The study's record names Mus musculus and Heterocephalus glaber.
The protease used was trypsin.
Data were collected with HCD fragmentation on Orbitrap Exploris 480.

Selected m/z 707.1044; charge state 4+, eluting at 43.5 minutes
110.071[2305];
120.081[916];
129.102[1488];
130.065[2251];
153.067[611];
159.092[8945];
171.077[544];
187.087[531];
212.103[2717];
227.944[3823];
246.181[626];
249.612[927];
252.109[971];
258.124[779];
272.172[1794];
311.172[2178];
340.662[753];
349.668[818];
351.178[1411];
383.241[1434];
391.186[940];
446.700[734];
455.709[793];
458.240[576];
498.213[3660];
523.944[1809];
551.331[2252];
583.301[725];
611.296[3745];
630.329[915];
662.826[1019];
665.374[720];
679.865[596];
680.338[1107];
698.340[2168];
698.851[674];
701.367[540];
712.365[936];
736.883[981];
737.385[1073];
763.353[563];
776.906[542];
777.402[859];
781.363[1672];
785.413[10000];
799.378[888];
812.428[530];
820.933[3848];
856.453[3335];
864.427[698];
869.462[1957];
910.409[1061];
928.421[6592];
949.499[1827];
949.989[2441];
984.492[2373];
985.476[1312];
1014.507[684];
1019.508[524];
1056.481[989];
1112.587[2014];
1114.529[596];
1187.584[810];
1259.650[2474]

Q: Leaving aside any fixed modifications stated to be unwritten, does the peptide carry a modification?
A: Modified: yes (oxidation on M4).

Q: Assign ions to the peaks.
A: 246.181: y2 +VK; 383.241: y3 +H; 551.331: y5 +PA; 665.374: y6 +N; 869.462: y8 +GF; 984.492: y9 +D; 1112.587: y10 +K; 1259.650: y11 +F; 630.329: y11^2; 679.865: y12^2 +V; 736.883: y13^2 +N; 785.413: y14^2 +P; 523.944: y14^3; 820.933: y15^2 +A; 856.453: y16^2 +A; 949.499: y17^2 +W; 252.109: b2 +HN; 351.178: b3 +V; 498.213: b4 +M[+15.9949]; 249.612: b4^2; 611.296: b5 +I; 349.668: b6^2 +S; 799.378: b7 +T; 928.421: b8 +E; 129.102: y1-H2O; 776.906: y14-NH3^2; 340.662: b6-H2O^2; 781.363: b7-H2O; 391.186: b7-H2O^2; 864.427: b8-CH4SO; 910.409: b8-H2O; 455.709: b8-H2O^2; 583.301: a5; 212.103: internal-PN; 258.124: internal-WA; 311.172: internal-PNV; 458.240: internal-PNVF; 701.367: internal-PNVFKD; 110.071: immonium H; 120.081: immonium F; 159.092: immonium W; 737.385: y13^2 M+1; 777.402: y14-NH3^2 M+1

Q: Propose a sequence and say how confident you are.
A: HNVM[+15.9949]ISTEWAAPNVFKDGFNPAHVK - secure, 99%

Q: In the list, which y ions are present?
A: y2, y3, y5, y6, y8, y9, y10, y11, y12, y13, y14, y15, y16 and y17.